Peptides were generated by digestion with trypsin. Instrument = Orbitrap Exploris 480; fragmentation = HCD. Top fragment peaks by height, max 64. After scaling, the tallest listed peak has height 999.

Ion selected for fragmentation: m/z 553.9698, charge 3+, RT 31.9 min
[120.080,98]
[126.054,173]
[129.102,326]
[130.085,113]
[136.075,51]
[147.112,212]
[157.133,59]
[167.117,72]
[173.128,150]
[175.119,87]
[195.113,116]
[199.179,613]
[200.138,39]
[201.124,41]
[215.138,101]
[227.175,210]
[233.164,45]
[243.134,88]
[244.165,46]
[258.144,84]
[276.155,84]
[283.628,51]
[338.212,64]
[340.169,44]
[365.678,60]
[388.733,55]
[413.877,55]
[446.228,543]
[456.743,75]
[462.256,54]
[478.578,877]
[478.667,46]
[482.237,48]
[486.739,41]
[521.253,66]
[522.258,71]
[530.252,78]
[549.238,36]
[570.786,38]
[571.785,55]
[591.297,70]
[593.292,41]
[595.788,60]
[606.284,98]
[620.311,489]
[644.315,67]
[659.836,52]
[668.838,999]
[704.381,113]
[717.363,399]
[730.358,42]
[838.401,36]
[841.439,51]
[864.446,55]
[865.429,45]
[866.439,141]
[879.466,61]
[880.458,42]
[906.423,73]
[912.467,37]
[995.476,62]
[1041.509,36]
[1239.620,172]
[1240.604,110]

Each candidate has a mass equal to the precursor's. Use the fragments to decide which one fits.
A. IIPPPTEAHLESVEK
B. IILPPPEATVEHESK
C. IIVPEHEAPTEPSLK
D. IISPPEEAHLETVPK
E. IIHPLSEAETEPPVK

Select A (IIPPPTEAHLESVEK).

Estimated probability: 99%
Peak assignments: 668.838 (y12++), 478.578 (y13+++), 199.179 (a2+), 446.228 (y12+++), 620.311 (y11++), 717.363 (y13++), 129.102 (y1-H2O+), 147.112 (y1+), 227.175 (b2+), 1239.620 (y11+), 195.113 (PP internal), 130.085 (y1-NH3+), 704.381 (y6+), 215.138 (LE-CO internal), 243.134 (LE internal), 276.155 (y2+), 258.144 (y2-H2O+), 456.743 (y8++), 167.117 (PP-CO internal), 591.297 (y5+), 571.785 (y10++), 462.256 (y4+), 659.836 (y12-H2O++), 841.439 (y7+), 593.292 (PPPTEA internal), 912.467 (y8+), 1041.509 (y9+)